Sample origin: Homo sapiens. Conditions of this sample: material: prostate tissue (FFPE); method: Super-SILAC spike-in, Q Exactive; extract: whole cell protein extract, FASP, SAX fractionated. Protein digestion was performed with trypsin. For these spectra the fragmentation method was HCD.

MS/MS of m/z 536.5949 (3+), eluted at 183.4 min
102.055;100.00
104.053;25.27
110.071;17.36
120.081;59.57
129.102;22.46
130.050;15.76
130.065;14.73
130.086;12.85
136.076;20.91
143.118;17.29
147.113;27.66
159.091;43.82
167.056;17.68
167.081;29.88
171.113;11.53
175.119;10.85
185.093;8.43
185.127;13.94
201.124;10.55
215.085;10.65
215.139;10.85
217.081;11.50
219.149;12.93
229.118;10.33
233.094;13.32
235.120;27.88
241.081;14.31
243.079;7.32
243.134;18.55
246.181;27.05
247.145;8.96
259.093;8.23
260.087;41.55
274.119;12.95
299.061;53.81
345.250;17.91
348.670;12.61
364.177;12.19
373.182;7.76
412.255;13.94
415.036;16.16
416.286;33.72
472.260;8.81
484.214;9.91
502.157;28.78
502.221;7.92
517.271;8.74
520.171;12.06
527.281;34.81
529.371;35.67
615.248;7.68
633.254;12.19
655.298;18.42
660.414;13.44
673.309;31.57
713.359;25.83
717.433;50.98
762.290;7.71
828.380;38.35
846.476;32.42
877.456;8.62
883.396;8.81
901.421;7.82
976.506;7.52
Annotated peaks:
102.055 a1
104.053 imm M
129.102 y1-H2O
130.086 y1-NH3
147.113 y1
233.094 a2
243.079 b2-H2O
246.181 y2
260.087 int. SGD
345.250 y3
416.286 y4
502.157 b5-H2O
520.171 b5
529.371 y5
615.248 b6-H2O
633.254 b6
660.414 y6
717.433 y7
846.476 y8
Best hit: EMSGDLEEGMLAVVK
Probability correct: 0.99
Precursor error: +2.9 ppm | Intensity explained: 40% | Bond coverage: 10 of 14